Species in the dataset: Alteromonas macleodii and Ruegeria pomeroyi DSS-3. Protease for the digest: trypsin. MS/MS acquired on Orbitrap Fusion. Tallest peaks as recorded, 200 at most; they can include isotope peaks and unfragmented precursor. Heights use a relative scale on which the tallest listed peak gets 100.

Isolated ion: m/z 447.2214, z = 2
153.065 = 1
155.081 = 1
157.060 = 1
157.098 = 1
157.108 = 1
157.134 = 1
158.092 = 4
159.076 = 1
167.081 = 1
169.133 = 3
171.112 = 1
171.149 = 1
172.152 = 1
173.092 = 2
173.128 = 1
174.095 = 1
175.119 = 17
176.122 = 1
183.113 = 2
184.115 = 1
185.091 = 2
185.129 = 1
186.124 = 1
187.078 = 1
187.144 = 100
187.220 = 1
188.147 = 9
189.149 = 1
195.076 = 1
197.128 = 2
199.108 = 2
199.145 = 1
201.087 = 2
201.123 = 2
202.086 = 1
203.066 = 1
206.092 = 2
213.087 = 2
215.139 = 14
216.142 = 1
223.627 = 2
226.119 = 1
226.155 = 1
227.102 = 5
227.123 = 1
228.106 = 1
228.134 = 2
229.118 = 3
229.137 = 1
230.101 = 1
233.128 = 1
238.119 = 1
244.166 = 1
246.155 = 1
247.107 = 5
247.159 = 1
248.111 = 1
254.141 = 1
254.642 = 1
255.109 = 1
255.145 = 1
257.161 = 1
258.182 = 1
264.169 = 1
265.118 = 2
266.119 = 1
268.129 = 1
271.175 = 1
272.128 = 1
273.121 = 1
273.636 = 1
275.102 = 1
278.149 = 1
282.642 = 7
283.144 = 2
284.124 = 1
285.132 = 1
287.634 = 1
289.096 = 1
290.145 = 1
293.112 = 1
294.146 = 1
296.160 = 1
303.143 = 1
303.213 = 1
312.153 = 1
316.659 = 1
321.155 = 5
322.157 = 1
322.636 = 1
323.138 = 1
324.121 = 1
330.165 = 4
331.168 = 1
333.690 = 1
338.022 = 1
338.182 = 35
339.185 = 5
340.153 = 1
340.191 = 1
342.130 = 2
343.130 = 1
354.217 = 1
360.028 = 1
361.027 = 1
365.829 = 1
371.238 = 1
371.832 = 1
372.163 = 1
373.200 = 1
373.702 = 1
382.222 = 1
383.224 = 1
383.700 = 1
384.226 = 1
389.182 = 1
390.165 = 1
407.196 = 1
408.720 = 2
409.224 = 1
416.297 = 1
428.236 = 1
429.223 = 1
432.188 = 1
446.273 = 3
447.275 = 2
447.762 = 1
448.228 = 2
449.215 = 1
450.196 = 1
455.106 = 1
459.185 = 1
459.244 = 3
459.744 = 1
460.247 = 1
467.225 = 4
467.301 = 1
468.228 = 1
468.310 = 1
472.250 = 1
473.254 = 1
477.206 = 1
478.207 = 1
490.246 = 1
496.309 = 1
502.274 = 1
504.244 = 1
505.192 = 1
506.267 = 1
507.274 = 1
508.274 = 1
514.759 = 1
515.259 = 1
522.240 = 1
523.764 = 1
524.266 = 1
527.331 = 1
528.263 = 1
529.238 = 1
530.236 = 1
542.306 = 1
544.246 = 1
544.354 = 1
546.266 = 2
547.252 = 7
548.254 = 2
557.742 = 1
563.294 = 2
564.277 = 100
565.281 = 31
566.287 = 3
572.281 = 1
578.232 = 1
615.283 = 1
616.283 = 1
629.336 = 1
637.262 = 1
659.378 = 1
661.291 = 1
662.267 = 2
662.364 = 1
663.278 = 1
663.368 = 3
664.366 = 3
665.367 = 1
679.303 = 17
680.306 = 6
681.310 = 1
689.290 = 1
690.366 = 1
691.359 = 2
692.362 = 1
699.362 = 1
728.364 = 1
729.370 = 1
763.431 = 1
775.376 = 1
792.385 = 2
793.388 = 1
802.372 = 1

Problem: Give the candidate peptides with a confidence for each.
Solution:
1. TLDPEYR	99%

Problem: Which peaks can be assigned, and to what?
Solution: 175.119 (y1); 338.182 (y2); 467.225 (y3); 564.277 (y4); 282.642 (y4++); 679.303 (y5); 340.153 (y5++); 792.385 (y6); 215.139 (b2); 330.165 (b3); 157.108 (y1-H2O); 158.092 (y1-NH3); 321.155 (y2-NH3); 449.215 (y3-H2O); 450.196 (y3-NH3); 546.266 (y4-H2O); 547.252 (y4-NH3); 273.636 (y4-H2O++); 661.291 (y5-H2O); 197.128 (b2-H2O); 312.153 (b3-H2O); 187.144 (a2); 185.091 (DP-CO internal); 199.108 (PE-CO internal); 201.123 (LD-CO internal); 213.087 (DP internal); 227.102 (PE internal); 229.118 (LD internal); 265.118 (EY-CO internal); 275.102 (EY-H2O internal); 293.112 (EY internal); 324.121 (DPE-H2O internal); 342.130 (DPE internal); 390.165 (PEY internal); 505.192 (DPEY internal); 176.122 (y1 isotope); 188.147 (a2 isotope); 189.149 (a2 2nd isotope); 216.142 (b2 isotope); 228.106 (PE internal isotope); 266.119 (EY-CO internal isotope); 283.144 (y4++ isotope); 322.157 (y2-NH3 isotope); 331.168 (b3 isotope); 339.185 (y2 isotope); 340.191 (y2 2nd isotope); 343.130 (DPE internal isotope); 468.228 (y3 isotope); 548.254 (y4-NH3 isotope); 565.281 (y4 isotope); 566.287 (y4 2nd isotope); 680.306 (y5 isotope); 681.310 (y5 2nd isotope); 793.388 (y6 isotope)

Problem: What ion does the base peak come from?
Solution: Ion y4 is the peak at m/z 564.277: the last 4 residues (PEYR), charge 1+.